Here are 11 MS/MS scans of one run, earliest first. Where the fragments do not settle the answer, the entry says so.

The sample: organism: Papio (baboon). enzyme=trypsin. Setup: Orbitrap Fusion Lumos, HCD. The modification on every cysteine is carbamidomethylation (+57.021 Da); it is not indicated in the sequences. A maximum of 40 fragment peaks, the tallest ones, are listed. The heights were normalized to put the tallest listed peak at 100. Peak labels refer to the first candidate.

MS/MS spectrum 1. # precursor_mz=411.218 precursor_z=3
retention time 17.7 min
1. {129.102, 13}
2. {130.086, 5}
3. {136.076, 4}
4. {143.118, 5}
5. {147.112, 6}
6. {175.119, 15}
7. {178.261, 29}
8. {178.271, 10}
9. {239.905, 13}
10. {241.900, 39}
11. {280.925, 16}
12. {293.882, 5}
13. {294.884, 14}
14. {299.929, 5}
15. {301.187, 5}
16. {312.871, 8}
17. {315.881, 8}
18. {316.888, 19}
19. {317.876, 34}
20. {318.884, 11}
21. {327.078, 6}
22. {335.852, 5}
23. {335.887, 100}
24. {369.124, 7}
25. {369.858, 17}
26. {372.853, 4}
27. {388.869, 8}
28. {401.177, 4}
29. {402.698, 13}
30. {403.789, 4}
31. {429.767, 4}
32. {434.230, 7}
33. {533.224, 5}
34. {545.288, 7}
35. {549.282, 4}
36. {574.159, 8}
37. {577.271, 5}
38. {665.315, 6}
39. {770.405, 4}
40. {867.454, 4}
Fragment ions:
y1 +K 147.112
y3 +GP 301.187
y7 770.405
y8 +P 867.454
y8++ 434.230
y1-H2O 129.102
y1-NH3 130.086
Candidate sequences:
1. NLHPPKDEGPK, probability 90%

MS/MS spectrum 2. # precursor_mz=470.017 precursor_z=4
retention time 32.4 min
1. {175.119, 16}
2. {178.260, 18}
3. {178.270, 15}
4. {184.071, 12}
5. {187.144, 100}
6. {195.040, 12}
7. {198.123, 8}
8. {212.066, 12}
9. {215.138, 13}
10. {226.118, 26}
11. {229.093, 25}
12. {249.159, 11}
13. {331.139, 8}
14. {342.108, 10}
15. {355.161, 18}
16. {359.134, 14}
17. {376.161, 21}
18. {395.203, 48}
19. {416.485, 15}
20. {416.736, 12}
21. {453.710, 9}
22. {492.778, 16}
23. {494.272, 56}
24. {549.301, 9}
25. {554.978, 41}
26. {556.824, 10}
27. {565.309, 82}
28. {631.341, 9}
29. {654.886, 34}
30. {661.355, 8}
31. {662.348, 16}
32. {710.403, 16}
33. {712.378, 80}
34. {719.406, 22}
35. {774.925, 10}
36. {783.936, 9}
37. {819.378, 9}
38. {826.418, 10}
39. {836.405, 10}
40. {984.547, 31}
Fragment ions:
y1 +R 175.119
y5 631.341
y8 +PQK 984.547
y8++ 492.778
y9++ +K 556.824
y11++ +PV 654.886
y12++ +E 719.406
y14+++ +PQ 554.978
y14++++ 416.485
b2 +TL 215.138
y12-H2O++ 710.403
y13-NH3++ 774.925
a2 187.144
int. PQE 355.161
y14++++ iso1 416.736
Candidate sequences:
1. TLPQEPVKPQKDEVLR, probability 90%
Likely interfering peptide: NNFAVGYR [z=2] - b2 229.093, b3 376.161, y3 395.203, y4 494.272, y5 565.309, y6 712.378, y7 826.418

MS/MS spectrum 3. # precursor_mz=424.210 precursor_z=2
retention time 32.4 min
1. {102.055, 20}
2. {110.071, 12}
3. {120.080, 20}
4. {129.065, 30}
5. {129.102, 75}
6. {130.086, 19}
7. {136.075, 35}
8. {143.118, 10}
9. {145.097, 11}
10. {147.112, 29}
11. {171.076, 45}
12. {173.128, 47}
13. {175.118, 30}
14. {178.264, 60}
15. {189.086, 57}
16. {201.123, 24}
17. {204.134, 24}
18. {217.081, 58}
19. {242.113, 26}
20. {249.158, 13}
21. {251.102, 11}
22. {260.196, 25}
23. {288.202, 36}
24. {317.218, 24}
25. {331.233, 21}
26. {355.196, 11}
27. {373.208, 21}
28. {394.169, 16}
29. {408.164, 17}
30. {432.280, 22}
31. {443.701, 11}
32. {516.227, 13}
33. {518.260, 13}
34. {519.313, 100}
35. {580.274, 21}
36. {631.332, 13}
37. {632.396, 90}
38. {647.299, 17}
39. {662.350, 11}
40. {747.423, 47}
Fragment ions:
y1 +K 147.112
y2 +G 204.134
y5 +GEQ 518.260
y6 +L 631.332
b2 +TD 217.081
b5 +LGE 516.227
y1-H2O 129.102
y1-NH3 130.086
a2 189.086
imm E 102.055
Candidate sequences:
1. TDLGEQGK, probability 99%
Likely interfering peptide: TDISTALK [z=2] - y2 260.196, y3 331.233, y4 432.280, y5 519.313, y6 632.396, y7 747.423

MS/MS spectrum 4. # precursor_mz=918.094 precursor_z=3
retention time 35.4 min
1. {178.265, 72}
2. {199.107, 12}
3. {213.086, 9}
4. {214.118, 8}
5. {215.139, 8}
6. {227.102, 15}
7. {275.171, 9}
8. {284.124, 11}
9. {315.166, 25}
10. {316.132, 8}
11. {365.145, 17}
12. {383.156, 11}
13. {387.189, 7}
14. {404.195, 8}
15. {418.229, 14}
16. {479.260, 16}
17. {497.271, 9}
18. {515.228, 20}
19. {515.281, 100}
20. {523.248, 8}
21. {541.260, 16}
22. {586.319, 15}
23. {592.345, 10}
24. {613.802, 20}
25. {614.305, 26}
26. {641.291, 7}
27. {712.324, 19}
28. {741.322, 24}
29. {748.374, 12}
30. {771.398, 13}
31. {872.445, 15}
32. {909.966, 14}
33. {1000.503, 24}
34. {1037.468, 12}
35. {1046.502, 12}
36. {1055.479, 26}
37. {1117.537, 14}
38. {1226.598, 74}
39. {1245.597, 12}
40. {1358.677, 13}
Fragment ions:
y4 418.229
y5 +P 515.281
y6 +A 586.319
y8 +GQ 771.398
y9 +T 872.445
y11 +GA 1000.503
y13 +PE 1226.598
y13++ 613.802
b3 +AAA 214.118
b4 +T 315.166
b6 +PE 541.260
b11 1055.479
y5-H2O 497.271
b6-H2O 523.248
b11-H2O 1037.468
int. TP 199.107
int. PD 213.086
int. PE 227.102
int. PEG 284.124
int. PAM(+15.99) 316.132
int. PAM(+15.99)AQ 515.228
y13++ iso1 614.305
Candidate sequences:
1. AAATPEPAM(+15.99)AQPDSTAPEGATGQAPPSSK, probability 90%

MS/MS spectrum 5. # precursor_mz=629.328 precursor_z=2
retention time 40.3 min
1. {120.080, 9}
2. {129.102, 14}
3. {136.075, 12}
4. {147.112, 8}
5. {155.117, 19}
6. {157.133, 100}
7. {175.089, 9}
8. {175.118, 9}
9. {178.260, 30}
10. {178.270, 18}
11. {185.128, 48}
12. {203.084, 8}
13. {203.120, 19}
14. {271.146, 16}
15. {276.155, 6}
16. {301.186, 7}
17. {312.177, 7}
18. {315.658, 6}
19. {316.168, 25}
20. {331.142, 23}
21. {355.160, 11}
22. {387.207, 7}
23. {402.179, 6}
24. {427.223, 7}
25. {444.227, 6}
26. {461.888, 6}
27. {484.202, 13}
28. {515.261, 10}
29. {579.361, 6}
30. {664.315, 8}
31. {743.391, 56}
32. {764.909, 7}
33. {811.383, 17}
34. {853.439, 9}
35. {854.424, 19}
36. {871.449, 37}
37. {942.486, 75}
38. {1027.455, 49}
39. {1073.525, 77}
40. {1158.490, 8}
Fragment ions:
y1 +K 147.112
y2 +E 276.155
y5++ +PQE 315.658
y6 +L 743.391
y7 +Q 871.449
y8 +A 942.486
y9 +M 1073.525
b2 +AI 185.128
b3 +M 316.168
b4 +A 387.207
b5 +Q 515.261
y1-H2O 129.102
y7-H2O 853.439
y7-NH3 854.424
y7-H2O++ 427.223
a2 157.133
int. MA-CO 175.089
int. MA 203.084
int. MAQ 331.142
int. PQE 355.160
int. IMAQ 444.227
int. PQEE 484.202
Candidate sequences:
1. AIMAQLPQEEK, probability 99%

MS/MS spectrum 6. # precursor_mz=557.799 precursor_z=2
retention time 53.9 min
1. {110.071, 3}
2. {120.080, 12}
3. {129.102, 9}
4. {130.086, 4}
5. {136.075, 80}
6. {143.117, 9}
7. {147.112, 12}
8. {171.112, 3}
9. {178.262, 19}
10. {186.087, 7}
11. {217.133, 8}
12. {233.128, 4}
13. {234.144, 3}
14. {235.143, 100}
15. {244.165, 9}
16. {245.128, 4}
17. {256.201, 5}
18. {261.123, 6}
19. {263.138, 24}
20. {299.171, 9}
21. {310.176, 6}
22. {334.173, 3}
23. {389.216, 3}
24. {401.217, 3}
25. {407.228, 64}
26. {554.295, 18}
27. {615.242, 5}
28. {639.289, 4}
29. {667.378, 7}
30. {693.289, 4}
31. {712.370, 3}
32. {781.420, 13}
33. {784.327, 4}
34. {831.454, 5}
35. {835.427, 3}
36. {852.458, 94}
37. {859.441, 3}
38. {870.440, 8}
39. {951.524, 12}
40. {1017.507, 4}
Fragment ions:
y1 +K 147.112
y2 +Y 310.176
y3 +P 407.228
y4 +F 554.295
y5 +I 667.378
y6 +N 781.420
y7 +A 852.458
y8 +V 951.524
b2 +YV 263.138
b3 +A 334.173
y1-H2O 129.102
y1-NH3 130.086
y3-H2O 389.216
y7-NH3 835.427
b2-H2O 245.128
a2 235.143
int. VA-CO 143.117
int. VA 171.112
int. AN 186.087
int. PY-CO 233.128
int. PY 261.123
int. ANI 299.171
imm F 120.080
imm Y 136.075
Candidate sequences:
1. YVANIFPYK, probability 50%
2. YVANLFPYK, probability 50%

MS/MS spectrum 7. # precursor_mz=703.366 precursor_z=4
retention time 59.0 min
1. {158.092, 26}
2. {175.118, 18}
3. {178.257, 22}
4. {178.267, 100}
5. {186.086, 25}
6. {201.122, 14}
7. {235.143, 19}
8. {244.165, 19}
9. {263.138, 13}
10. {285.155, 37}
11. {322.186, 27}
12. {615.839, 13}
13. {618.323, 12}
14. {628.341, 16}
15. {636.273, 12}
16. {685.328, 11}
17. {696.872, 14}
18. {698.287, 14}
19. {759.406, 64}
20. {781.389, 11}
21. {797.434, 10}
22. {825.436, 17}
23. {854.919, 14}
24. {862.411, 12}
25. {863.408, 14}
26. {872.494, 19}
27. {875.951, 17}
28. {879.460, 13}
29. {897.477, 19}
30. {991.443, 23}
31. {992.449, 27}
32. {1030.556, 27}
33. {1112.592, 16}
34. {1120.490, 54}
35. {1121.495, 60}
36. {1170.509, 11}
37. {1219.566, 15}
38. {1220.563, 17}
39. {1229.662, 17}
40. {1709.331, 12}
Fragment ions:
y2 +PK 244.165
y10 1229.662
y11++ +Y 696.872
y14++ +GSI 825.436
y15++ +T 875.951
b8 897.477
b8-H2O 879.460
Candidate sequences:
1. VPLM(+15.99)ELPTYTGSIYPTVKPYHYPK, probability 90%
Likely interfering peptide: NAVEEYVYDFR [z=2] - y1 175.118, b2 186.086, b3 285.155, y2 322.186, y6 862.411, y7 991.443, y8 1120.490, y9 1219.566

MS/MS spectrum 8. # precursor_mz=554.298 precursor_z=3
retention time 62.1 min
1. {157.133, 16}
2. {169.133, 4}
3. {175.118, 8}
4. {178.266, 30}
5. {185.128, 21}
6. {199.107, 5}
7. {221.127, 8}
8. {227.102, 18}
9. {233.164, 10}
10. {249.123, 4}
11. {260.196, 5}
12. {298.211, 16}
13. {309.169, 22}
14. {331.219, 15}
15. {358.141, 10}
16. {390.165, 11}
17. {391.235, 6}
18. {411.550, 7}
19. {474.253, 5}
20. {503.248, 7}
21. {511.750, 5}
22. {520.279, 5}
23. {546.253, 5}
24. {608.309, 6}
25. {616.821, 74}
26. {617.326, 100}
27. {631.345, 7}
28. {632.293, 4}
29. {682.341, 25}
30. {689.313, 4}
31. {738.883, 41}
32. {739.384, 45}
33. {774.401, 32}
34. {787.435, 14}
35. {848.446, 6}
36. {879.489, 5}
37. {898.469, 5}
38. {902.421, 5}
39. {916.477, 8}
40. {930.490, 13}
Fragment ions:
y1 +R 175.118
y2 +R 331.219
y8++ 511.750
y10++ +PL 616.821
y11++ +M 682.341
y12++ +L 738.883
y13++ +A 774.401
b2 +IA 185.128
b3 +L 298.211
y10-NH3++ 608.309
a2 157.133
y12++ iso1 739.384
Candidate sequences:
1. IALMPLFQAETDRR, probability 99%
Likely interfering peptide: LKPEYLEGLPEMLK [z=3] - y2 260.196, y3 391.235, y4 520.279, y5 617.326, b5 631.345, y7 787.435, y8 916.477, b8 930.490

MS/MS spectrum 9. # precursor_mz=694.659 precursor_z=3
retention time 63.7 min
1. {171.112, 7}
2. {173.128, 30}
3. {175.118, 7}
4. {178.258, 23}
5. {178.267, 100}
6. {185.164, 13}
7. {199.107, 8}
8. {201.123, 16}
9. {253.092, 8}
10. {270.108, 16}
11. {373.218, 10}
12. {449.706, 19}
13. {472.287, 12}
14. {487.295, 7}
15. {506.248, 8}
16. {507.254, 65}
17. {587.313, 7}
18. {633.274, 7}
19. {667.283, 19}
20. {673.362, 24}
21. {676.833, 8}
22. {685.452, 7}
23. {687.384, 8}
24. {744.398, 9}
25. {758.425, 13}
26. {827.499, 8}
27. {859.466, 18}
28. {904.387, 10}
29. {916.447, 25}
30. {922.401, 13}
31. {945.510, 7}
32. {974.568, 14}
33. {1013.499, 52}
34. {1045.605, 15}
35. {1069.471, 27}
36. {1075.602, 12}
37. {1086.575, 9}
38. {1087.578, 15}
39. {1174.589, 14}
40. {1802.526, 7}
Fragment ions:
y1 +R 175.118
y4 +QAI 487.295
y6 +GE 673.362
y7 +A 744.398
y9 +GD 916.447
y10 +P 1013.499
y10++ 507.254
b5 667.283
b8 +PSA 922.401
b9 +F 1069.471
b8-H2O 904.387
int. PGD 270.108
Candidate sequences:
1. DWLHDPSAFPGDAGEQAIR, probability 90%
Likely interfering peptide: SLVDLTAVDVPTR [z=2] - b2 201.123, y3 373.218, y4 472.287, y5 587.313, y10 1086.575

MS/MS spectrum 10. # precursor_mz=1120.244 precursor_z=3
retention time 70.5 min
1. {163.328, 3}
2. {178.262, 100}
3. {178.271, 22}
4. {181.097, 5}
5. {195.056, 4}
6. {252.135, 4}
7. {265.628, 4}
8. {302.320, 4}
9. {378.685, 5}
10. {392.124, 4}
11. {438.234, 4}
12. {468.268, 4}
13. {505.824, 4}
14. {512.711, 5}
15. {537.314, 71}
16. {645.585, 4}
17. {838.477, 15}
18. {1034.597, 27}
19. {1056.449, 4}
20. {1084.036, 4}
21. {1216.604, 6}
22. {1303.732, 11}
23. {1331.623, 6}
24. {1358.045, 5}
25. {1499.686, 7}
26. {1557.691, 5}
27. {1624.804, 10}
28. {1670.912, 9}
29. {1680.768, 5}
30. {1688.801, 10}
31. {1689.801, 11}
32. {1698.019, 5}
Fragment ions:
y5 537.314
y11 1216.604
y12 +D 1331.623
y15 +PLM(+15.99) 1688.801
b10 838.477
b11++ +P 468.268
b12 +V 1034.597
b15 +PTA 1303.732
b20 1670.912
y15-CH4SO 1624.804
int. PTAPA 438.234
y15 iso1 1689.801
Candidate sequences:
1. KPAAAGLSAAPVPTAPAAGAPLM(+15.99)DFGNDFVPPAPR, probability 60%

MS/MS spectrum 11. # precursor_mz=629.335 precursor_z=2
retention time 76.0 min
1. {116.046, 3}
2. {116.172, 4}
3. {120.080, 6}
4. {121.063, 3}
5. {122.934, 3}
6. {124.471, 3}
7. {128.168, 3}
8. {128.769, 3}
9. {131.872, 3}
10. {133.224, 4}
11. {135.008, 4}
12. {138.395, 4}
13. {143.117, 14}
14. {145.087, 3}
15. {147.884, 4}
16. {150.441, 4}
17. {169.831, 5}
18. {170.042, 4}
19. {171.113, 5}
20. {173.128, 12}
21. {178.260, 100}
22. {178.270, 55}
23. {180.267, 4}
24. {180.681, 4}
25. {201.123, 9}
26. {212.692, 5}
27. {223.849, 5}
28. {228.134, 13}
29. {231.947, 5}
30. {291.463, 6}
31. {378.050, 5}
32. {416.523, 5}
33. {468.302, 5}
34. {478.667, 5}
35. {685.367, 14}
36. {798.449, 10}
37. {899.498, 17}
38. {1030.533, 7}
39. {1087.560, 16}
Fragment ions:
y8 1030.533
y9 +G 1087.560
b2 +AV 171.113
b3 +G 228.134
a2 143.117
imm F 120.080
Candidate sequences:
1. AVGHLIPFM(+15.99)EK, probability 60%